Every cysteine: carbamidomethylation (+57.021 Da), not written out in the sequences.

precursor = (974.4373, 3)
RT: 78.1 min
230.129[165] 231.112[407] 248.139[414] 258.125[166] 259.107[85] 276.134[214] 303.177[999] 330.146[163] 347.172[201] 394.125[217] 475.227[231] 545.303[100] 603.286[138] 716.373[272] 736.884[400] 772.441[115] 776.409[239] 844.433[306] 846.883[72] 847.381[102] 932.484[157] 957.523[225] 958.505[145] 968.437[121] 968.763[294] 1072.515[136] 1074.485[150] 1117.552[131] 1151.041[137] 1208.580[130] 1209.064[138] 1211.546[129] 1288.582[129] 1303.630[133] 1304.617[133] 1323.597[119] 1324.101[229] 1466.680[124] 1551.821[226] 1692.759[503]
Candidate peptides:
* QFACNGTVVDHPEYGECIQLQGDQR: 99%
Elemental formula: C122H185N37O43S2 | Precursor mass error: +1.1 ppm | From protein: Eukaryotic translation initiation factor eIF1 (NEMVEDRAFT_v1g241461, A7RY03) | Protein positions: 66-90 | Species: Nematostella vectensis
Fragment annotation: y(2) 303.177; y(14) 1692.759; a(2) 248.139; y(7) 844.433; parent-NH3+++ 968.763; y(6) 716.373; y(4) 475.227; y(23)++ 13C 1324.101; y(8) 957.523; b(2) 276.134; b(3) 347.172; b(2)-H2O 258.125; b(3)-NH3 330.146; b(10)-H2O 1074.485; y(5) 603.286; y(20)++ 1151.041; y(11) 1303.630; y(9) 1117.552; b(11)-H2O 1211.546; y(12) 1466.680; parent-H2O+++ 968.437; y(23)++ 1323.597; y(14)++ 13C 847.381; b(2)-NH3 259.107; y(14)++ 846.883

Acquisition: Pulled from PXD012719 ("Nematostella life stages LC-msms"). The origin of the sample is Nematostella vectensis. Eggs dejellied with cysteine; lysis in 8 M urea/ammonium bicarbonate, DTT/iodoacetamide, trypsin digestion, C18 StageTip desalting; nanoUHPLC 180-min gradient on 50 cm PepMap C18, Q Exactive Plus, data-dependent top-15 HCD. Digested with trypsin. The technique used to fragment the peptides was HCD.